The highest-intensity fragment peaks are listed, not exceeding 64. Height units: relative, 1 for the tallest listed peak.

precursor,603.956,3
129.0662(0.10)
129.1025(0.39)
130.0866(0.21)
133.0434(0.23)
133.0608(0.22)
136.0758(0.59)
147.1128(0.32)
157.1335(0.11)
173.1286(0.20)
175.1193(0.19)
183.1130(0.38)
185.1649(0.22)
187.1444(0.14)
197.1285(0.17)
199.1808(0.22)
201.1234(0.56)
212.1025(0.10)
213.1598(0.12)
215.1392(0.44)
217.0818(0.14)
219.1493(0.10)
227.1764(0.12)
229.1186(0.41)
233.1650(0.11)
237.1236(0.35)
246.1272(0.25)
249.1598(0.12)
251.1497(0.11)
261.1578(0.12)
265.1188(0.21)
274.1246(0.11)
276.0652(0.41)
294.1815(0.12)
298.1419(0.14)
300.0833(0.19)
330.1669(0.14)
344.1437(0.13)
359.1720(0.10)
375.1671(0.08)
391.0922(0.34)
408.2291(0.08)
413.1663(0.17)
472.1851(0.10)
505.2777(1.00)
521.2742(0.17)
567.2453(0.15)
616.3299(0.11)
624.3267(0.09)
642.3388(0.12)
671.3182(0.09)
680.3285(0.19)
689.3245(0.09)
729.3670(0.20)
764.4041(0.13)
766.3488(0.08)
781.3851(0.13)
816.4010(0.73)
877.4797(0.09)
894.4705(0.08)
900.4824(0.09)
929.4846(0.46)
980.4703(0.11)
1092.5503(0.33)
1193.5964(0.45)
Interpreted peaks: {"y1-H2O": 129.10, "y1-NH3": 130.09, "immonium C(cam)": 133.04, "immonium Y": 136.08, "y1": 147.11, "internal IT-CO": 187.14, "internal IT-H2O": 197.13, "a2": 201.12, "internal PN": 212.10, "internal IT": 215.14, "b2": 229.12, "internal TY-CO": 237.12, "internal C[Carbamidomethyl]I-CO": 246.13, "internal TY": 265.12, "internal C[Carbamidomethyl]I": 274.12, "internal DC[Carbamidomethyl]": 276.07, "y2": 294.18, "b3": 344.14, "internal PNF": 359.17, "internal C[Carbamidomethyl]IT": 375.17, "internal DDC[Carbamidomethyl]": 391.09, "y3": 408.23, "y4": 505.28, "y5": 642.34, "y6": 729.37, "y7": 816.40, "y8": 929.48, "y9": 1092.55, "y10": 1193.60}
First choice: LDDC[Carbamidomethyl]ITYISSHPNFK
Estimated probability: 0.99
Modified residues: carbamidomethylation on C4
Chemical formula: C80H120N20O26S
Intensity explained: 65%
Bond coverage: 12 of 14
From protein: Conserved oligomeric Golgi complex subunit 3 (COG3, Q96JB2)
Location: 229-243

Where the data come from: Organism: Homo sapiens. Sample conditions: material: cell line; strain: COV318. Digestion was done with trypsin. MS/MS fragmentation: HCD.